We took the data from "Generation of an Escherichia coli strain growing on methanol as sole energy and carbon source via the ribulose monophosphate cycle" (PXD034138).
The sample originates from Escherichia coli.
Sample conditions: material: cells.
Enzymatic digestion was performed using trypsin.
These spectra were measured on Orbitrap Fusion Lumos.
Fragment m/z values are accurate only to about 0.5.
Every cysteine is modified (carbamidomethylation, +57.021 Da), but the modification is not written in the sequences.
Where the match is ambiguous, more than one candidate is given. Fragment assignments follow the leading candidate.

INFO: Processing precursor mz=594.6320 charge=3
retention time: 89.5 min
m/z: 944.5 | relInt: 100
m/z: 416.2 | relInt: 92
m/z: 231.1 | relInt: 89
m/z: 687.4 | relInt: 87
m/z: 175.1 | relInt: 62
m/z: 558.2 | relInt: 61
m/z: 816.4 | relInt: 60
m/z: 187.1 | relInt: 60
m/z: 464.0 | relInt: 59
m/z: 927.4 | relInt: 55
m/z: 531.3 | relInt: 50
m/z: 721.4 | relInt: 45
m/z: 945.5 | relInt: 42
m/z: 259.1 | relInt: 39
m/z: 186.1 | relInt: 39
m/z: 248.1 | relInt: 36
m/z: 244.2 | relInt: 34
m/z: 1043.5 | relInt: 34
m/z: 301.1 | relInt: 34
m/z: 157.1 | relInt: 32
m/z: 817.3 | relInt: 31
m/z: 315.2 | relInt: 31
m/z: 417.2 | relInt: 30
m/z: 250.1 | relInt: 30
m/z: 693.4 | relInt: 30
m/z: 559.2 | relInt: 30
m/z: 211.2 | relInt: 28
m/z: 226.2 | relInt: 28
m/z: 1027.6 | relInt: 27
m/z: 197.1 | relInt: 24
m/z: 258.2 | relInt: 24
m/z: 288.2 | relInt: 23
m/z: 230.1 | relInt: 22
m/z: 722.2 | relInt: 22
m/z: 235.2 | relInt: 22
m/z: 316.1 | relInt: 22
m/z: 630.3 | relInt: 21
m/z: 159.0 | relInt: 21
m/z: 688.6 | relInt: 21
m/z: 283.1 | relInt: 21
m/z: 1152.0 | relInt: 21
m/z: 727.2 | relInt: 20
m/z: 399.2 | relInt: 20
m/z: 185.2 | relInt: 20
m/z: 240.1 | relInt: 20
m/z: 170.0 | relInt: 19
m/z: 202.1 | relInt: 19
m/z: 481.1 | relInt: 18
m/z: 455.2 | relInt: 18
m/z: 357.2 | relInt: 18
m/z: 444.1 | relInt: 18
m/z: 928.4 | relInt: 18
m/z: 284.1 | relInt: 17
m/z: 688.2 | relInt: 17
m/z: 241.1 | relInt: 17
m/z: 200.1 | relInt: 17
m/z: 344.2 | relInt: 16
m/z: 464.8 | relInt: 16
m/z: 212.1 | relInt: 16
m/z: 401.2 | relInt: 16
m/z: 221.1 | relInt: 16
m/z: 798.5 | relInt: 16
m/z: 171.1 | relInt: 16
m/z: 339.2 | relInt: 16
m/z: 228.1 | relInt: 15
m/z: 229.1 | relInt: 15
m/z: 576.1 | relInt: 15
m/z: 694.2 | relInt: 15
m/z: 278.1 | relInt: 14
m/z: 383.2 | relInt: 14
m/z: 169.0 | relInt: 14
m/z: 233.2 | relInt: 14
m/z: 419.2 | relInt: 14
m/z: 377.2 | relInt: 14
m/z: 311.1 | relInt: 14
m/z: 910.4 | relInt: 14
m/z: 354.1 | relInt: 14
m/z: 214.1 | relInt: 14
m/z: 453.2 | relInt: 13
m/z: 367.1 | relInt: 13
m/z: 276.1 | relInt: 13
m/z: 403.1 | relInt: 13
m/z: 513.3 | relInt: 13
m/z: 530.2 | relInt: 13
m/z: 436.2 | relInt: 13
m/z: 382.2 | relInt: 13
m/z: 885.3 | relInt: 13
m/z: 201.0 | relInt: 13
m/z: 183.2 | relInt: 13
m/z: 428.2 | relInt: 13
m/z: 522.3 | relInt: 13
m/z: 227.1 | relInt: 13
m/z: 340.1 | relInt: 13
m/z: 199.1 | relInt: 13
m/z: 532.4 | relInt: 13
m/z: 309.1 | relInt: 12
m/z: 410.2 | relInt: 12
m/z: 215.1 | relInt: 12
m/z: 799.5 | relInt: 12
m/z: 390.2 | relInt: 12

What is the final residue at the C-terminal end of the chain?
It is arginine (R).

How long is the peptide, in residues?
Residues: 15.

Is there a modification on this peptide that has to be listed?
No modification to report.

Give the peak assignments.
ion	m/z
y1	175.1
y2	288.2
y3	416.2
y4	531.3
y5	630.3
y6	687.4
y7	816.4
y8	944.5
y9	1043.5
y9^2	522.3
b2	276.1
b5	576.1
y1-18	157.1
y3-17	399.2
b4-18	444.1
b5-18	558.2
a2	248.1
y4-18 or y9-18^2	513.3
y3 isotope	417.2
y4 isotope	532.4
b5-18 isotope	559.2
y6 isotope	688.2
y7 isotope	817.3
y8 isotope	945.5

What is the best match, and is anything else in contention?
  QFGENYVQEGVDKIR [0.99]

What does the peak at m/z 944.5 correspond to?
The signal at m/z 944.5 is annotated y8: the last 8 residues (QEGVDKIR), charge 1+.